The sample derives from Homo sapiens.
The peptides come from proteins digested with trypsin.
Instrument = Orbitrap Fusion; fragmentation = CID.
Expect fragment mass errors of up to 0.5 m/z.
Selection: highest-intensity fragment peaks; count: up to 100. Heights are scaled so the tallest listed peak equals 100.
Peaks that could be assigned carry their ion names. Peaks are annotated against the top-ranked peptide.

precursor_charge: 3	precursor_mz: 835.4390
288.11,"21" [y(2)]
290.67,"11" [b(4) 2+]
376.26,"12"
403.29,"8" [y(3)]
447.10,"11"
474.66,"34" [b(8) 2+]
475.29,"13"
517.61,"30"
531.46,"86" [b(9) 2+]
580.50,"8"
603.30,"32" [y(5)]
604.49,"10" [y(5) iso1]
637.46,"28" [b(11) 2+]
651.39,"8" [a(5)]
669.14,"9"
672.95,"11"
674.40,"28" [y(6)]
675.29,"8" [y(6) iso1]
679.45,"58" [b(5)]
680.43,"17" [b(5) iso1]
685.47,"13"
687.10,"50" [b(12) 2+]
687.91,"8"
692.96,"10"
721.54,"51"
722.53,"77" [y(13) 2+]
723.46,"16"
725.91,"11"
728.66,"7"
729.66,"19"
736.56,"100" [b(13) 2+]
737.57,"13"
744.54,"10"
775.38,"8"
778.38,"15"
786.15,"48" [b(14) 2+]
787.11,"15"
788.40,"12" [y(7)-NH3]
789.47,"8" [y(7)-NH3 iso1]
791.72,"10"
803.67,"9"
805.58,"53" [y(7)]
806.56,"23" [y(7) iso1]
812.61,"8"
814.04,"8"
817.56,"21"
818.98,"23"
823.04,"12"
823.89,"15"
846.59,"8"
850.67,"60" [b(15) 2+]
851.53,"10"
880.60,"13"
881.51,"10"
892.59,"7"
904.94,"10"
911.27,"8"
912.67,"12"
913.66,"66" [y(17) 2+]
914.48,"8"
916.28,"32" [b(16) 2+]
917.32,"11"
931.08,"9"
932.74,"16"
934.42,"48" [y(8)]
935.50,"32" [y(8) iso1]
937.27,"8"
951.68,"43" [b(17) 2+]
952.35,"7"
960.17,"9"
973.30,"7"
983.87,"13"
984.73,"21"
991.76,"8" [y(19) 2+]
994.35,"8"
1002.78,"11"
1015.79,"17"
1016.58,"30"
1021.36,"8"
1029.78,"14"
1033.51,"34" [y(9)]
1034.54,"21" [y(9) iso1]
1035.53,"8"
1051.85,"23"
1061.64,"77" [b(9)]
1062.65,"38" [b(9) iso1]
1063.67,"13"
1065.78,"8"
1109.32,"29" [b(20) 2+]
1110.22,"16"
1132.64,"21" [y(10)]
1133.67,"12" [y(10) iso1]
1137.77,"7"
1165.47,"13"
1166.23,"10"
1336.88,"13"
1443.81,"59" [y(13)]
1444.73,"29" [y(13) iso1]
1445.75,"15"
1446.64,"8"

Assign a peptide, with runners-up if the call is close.
  (tmt)-VGHGVPDGIPDVVVEMAEADLR, probability 0.99

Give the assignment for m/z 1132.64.
The ion y(10) gives the peak at m/z 1132.64; it corresponds to the last 10 residues (VVEMAEADLR), charge 1+.

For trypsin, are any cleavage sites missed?
Count: 0.